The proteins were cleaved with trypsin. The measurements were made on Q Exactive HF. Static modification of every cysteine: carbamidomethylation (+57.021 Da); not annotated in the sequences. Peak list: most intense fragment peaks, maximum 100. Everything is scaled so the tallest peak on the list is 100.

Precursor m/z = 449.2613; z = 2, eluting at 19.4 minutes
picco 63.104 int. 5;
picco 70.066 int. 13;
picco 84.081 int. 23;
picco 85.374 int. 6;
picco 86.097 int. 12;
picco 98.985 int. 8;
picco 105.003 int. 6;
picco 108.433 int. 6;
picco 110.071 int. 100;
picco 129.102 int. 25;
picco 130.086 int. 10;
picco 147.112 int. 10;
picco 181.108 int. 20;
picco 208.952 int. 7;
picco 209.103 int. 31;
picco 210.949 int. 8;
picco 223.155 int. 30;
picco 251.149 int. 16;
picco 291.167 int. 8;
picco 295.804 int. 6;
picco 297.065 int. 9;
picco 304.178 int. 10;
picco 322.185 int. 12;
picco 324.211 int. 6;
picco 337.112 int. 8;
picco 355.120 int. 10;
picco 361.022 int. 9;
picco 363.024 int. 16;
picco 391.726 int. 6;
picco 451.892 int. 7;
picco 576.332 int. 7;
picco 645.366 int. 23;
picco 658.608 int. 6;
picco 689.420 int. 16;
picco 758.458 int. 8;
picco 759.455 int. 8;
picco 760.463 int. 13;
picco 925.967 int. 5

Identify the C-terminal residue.
Residue: lysine (K).

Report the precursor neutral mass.
896.508 Da; that is (m/z − 1.00728) times 2.

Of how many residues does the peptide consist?
Residue count: 9.

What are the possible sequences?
{"HALITAGSK": "99%"}

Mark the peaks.
ion	m/z
immonium K-NH3	84.081
immonium L/I	86.097
immonium H	110.071
y1-H2O	129.102
y1-NH3	130.086
y1	147.112
a2	181.108
b2	209.103
y3	291.167
b6 2+	304.178
b3	322.185
y6	576.332
y7	689.420
y8	760.463

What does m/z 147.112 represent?
For m/z 147.112, the assignment is y1: the last residue (K), charge 1+.

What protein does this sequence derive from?
3-ketoacyl-(Acyl-carrier-protein) reductase (fabG, A0ABM5LZX1), residues 3 to 11.